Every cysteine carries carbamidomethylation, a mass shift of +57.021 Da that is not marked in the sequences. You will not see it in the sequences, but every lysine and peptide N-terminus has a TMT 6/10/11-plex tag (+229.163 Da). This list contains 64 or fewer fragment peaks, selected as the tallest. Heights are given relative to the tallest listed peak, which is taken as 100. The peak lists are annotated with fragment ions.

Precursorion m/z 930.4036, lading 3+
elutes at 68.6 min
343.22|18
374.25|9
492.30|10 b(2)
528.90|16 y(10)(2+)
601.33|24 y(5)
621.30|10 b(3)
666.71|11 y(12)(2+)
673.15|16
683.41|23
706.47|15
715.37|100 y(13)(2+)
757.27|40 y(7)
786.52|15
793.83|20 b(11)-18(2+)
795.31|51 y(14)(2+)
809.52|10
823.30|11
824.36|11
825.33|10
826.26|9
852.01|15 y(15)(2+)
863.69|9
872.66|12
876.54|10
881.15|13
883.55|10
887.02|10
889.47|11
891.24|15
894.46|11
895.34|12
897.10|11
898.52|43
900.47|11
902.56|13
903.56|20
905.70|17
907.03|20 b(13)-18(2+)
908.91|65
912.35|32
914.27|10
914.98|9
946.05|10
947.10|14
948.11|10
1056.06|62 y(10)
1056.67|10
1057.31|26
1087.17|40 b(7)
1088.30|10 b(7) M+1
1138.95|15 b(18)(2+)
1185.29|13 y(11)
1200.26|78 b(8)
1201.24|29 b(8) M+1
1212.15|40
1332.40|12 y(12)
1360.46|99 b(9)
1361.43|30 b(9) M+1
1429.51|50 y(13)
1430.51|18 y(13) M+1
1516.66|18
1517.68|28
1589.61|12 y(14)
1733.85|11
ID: FDESTDYICPM(+15.99)EPSDGVSDSHR
Certainty: 99%
PTMs: oxidation on M11; Calculated monoisotopic mass: 2788.1795 Da; Matched intensity: 54%; Cleavages seen: 11 of 21; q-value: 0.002; From protein: Liprin-beta-2 (PPFIBP2, Q8ND30); Location: 829-850; Order not fixed by the main ion series: F1-D2, S4-Y7, P13-D15, G16-V17, D19-R22

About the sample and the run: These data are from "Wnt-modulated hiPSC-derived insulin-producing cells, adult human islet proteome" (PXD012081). Organism of origin: Homo sapiens. The peptides result from digestion with trypsin. Measured on Orbitrap Fusion (CID). The fragment scans are low resolution (about ±0.5 m/z).